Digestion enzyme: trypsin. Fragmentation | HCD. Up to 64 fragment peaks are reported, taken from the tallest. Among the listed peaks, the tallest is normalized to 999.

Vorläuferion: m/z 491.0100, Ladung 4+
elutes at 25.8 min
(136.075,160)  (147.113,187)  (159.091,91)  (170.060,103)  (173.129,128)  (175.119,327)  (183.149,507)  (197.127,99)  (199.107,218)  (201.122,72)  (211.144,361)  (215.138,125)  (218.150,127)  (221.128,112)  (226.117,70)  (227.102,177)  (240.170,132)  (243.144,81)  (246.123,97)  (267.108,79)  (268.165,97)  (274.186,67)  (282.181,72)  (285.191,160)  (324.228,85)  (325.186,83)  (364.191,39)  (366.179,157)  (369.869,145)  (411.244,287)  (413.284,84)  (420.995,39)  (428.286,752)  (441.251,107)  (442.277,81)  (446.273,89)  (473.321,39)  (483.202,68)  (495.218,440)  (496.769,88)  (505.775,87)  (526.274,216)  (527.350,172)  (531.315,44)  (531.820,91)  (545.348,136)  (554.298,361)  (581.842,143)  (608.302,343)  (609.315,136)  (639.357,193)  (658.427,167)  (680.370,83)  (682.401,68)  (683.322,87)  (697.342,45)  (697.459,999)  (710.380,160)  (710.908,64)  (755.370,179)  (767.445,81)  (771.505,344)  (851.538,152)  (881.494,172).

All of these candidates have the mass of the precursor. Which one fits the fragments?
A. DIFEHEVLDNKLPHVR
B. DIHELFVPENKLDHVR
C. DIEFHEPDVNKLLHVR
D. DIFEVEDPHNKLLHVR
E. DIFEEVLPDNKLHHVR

Choice B (DIHELFVPENKLDHVR). Totals of matched b and y ions: 3 for A, 15 for B, 3 for C, 3 for D and 3 for E.

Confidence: 99%
Matched peaks: y1+ (175.12), a2+ (201.12), y2+ (274.19), b3+ (366.18), y9+++ (369.87), y3+ (411.24), y7++ (441.25), b4+ (495.22), y8-H2O++ (496.77), y8++ (505.78), y4+ (526.27), y9++ (554.30), b5+ (608.30), y5+ (639.36), b6+ (755.37), y6+ (767.45), y7+ (881.49)